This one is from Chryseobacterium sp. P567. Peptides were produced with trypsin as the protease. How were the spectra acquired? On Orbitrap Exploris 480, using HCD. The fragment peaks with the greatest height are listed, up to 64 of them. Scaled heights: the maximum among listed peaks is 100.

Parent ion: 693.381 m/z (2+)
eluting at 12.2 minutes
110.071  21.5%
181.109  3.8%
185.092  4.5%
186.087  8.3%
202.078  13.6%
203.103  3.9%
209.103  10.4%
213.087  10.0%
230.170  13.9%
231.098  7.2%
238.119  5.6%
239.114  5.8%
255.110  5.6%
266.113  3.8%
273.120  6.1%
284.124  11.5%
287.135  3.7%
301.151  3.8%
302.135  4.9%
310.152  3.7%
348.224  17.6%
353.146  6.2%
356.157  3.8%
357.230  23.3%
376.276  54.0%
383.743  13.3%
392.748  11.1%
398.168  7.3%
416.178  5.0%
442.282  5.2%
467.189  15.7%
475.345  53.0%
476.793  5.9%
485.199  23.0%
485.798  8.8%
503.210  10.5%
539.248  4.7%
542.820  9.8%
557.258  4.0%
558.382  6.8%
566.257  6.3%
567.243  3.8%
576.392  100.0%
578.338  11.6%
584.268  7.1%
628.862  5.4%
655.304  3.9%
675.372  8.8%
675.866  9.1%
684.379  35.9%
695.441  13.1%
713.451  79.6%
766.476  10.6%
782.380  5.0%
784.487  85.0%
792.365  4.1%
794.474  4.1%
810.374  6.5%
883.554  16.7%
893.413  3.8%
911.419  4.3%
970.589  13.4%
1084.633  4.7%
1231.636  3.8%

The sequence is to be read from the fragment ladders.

The neutral mass is 1384.747 Da for the 2+ precursor at m/z 693.381.

y ladder (C-terminus first), start = water + proton (19.018):
y1 376.276: +357.258 = K(+229.16)
y2 475.345: +99.069 = V
y3 576.392: +101.047 = T
y4 713.451: +137.059 = H
y5 784.487: +71.036 = A
y6 883.554: +99.067 = V
y7 970.589: +87.035 = S
y8 1084.633: +114.044 = N
End of the y ladder to MH+: 301.12 = tentatively D + W, order unknown

For the b series, read from the N-terminus and start from a proton (1.007):
b2 231.098: +230.091 = tentatively E + T, or M + V, order unknown
b3 302.135: +71.037 = A
b4 416.178: +114.043 = N
b5 503.210: +87.032 = S
b(n) 810.374: +307.164 = an unresolved gap
b(n) 911.419: +101.045 = T
Last b -> MH+ - H2O (whole peptide): 456.33 = tentatively K(+229.16) + V, order unknown

What the steps support is <230.091>ANSVAHTVK[TMT6plex]; they leave the rest open.

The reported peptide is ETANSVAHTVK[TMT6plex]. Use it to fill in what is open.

- ET: calculated 230.090, observed 230.091
Total: 1384.751 Da calculated, 1384.747 Da from the precursor.

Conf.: 0.99
Assignments: 376.276 = y1+ | 475.345 = y2+ | 576.392 = y3+ | 713.451 = y4+ | 784.487 = y5+ | 392.748 = y5++ | 883.554 = y6+ | 442.282 = y6++ | 970.589 = y7+ | 485.798 = y7++ | 1084.633 = y8+ | 542.820 = y8++ | 578.338 = y9++ | 628.862 = y10++ | 231.098 = b2+ | 302.135 = b3+ | 416.178 = b4+ | 503.210 = b5+ | 810.374 = b8+ | 911.419 = b9+ | 558.382 = y3-H2O+ | 695.441 = y4-H2O+ | 766.476 = y5-H2O+ | 383.743 = y5-H2O++ | 476.793 = y7-H2O++ | 213.087 = b2-H2O+ | 284.124 = b3-H2O+ | 398.168 = b4-H2O+ | 485.199 = b5-H2O+ | 584.268 = b6-H2O+ | 655.304 = b7-H2O+ | 792.365 = b8-H2O+ | 893.413 = b9-H2O+ | 203.103 = a2+ | 782.380 = a8+ | 684.379 = p-H2O++ | 181.109 = internal-AH-CO | 186.087 = internal-AN | 209.103 = internal-AH | 239.114 = internal-HT | 255.110 = internal-ANS-H2O | 273.120 = internal-ANS | 287.135 = internal-TAN | 301.151 = internal-NSV | 310.152 = internal-AHT | 110.071 = imm. H | 230.170 = tag ion